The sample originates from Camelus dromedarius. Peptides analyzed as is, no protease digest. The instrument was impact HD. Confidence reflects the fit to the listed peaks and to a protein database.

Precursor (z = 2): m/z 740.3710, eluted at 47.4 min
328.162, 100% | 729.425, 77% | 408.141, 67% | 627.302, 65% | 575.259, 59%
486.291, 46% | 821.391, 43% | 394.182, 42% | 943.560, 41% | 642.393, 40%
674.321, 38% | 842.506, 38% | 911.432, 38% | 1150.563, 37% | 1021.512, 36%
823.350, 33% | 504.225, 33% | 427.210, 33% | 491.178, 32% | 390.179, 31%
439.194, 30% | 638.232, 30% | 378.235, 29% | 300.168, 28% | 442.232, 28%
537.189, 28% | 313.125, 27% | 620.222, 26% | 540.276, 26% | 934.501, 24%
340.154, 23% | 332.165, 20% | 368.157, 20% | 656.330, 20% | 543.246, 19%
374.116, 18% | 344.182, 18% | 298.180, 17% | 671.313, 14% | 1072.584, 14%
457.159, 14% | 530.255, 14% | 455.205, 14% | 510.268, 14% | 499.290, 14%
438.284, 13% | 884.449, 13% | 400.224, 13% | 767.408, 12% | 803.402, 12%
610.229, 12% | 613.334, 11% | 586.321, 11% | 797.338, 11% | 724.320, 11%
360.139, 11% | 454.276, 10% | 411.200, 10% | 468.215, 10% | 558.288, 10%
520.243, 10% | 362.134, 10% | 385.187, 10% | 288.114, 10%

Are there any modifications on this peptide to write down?
No, there is none to report.

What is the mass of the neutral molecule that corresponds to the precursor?
Computed: 1478.727 Da. Method: (m/z − 1.00728) × 2.

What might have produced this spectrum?
YDEETLSRPLSVA
Est. probability: 99%
Alternative assignments: none

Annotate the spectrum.
344.182,int(ETL)
360.139,int(EET)
374.116,int(DEE)
408.141,b(3)
454.276,int(LSRP)
486.291,y(5)
537.189,b(4)
620.222,b(5)-H2O
638.232,b(5)
642.393,y(6)
729.425,y(7)
842.506,y(8)
943.560,y(9)
1072.584,y(10)

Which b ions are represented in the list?
b3, b4 and b5.

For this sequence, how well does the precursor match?
The calculated m/z comes out at 740.3699, for an error of +1.5 ppm.

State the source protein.
Sphingomyelin phosphodiesterase (Cadr_000015031, A0A5N4DP24), residues 463 to 475.

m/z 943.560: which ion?
It is y(9) at m/z 943.560: the last 9 residues (TLSRPLSVA), charge 1+.